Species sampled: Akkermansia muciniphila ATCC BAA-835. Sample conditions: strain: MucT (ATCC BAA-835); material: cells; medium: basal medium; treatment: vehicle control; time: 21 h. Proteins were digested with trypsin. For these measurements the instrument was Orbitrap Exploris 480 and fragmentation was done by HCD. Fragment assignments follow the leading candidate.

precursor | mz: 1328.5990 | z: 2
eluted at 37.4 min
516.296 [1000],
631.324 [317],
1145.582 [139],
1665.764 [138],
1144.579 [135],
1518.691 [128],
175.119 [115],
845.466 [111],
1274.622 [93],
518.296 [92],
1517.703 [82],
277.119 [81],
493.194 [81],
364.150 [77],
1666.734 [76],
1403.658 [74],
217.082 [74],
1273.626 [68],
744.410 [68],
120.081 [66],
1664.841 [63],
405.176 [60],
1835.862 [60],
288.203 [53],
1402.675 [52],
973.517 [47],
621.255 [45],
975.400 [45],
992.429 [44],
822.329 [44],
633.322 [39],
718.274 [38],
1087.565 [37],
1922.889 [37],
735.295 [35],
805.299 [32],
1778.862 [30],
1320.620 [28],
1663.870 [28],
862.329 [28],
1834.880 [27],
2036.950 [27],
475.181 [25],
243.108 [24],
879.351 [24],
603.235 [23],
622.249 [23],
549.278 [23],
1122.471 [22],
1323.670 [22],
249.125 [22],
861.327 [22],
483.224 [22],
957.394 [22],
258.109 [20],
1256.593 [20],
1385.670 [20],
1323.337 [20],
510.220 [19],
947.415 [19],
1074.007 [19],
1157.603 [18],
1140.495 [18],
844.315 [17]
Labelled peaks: 175.119 y1 +R; 288.203 y2 +L; 516.296 y4 +PM; 631.324 y5 +D; 744.410 y6 +I; 845.466 y7 +T; 973.517 y8 +Q; 1087.565 y9 +N; 1144.579 y10 +G; 1273.626 y11 +E; 1402.675 y12 +E; 1517.703 y13 +D; 1834.880 y16 +GLF; 217.082 b2 +SE; 364.150 b3 +F; 493.194 b4 +E; 621.255 b5 +Q; 735.295 b6 +N; 822.329 b7 +S; 879.351 b8 +G; 992.429 b9 +L; 1256.593 y11-NH3; 1074.007 y19-NH3++; 475.181 b4-H2O; 603.235 b5-H2O; 718.274 b6-NH3; 805.299 b7-NH3; 861.327 b8-H2O; 862.329 b8-NH3; 975.400 b9-NH3; 1122.471 b10-NH3; 243.108 internal QN; 249.125 internal EF-CO; 258.109 internal EQ; 277.119 internal EF; 405.176 internal FEQ; 120.081 F immonium; 1145.582 y10 isotope; 1274.622 y11 isotope
What it could be: {"SEFEQNSGLFDEEGNQTIDPMLR": 0.99}
Molecular formula: C112H170N30O43S
Calculated monoisotopic mass: 2655.1759 Da
Error: +2.8 ppm
Bond coverage: 20 of 22
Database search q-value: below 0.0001
Source protein: site-specific DNA-methyltransferase (adenine-specific) (Amuc_1521, B2ULF5)
Protein positions: 147-169
Precursor neutral mass: 2655.183 Da